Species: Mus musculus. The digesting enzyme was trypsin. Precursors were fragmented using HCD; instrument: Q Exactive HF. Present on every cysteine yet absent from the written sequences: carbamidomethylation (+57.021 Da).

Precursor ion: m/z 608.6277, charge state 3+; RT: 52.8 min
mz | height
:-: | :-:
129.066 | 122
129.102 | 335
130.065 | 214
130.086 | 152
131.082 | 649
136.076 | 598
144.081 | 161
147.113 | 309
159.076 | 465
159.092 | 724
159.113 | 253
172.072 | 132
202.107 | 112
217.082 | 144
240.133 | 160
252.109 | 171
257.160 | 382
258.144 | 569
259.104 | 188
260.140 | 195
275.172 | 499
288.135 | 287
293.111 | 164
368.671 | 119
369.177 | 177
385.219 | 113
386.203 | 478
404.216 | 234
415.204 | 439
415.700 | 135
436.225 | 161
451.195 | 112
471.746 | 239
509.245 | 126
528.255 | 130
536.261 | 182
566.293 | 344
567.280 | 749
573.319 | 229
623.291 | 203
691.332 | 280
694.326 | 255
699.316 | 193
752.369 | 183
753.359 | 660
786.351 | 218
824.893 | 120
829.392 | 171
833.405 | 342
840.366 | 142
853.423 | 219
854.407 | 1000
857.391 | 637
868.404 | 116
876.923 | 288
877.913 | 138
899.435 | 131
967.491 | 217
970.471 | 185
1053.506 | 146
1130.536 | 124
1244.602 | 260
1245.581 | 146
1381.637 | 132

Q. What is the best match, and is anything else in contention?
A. ASGNIHNYLTWYQ(+0.98)QK, firm

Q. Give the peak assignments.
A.
y1-H2O: 129.102
y1-NH3: 130.086
a2: 131.082
imm(Y): 136.076
y1: 147.113
b2: 159.076
imm(W): 159.092
int(GN): 172.072
int(HN): 252.109
y2-H2O: 257.160
y2-NH3: 258.144
int(SGN): 259.104
int(TW-CO): 260.140
y2: 275.172
int(TW): 288.135
int(YQ(+0.98)): 293.111
y5-NH3^2: 368.671
y3-H2O: 386.203
y3: 404.216
int(TWY): 451.195
int(IHNY): 528.255
b10^2: 536.261
y4: 567.280
y10^2: 691.332
b7: 694.326
y5: 753.359
y13-NH3^2: 824.893
a8: 829.392
y13^2: 833.405
b8-NH3: 840.366
y6: 854.407
b8: 857.391
y14-NH3^2: 868.404
y14^2: 876.923
y7: 967.491
b9: 970.471
b10-H2O: 1053.506
y9: 1244.602
y10: 1381.637

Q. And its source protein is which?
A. LC protein (LC, A0A0C6EL31), residues 45 to 59.

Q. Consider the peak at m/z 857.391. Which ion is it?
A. m/z 857.391 is due to b8, that is, the first 8 residues (ASGNIHNY), charge 1+.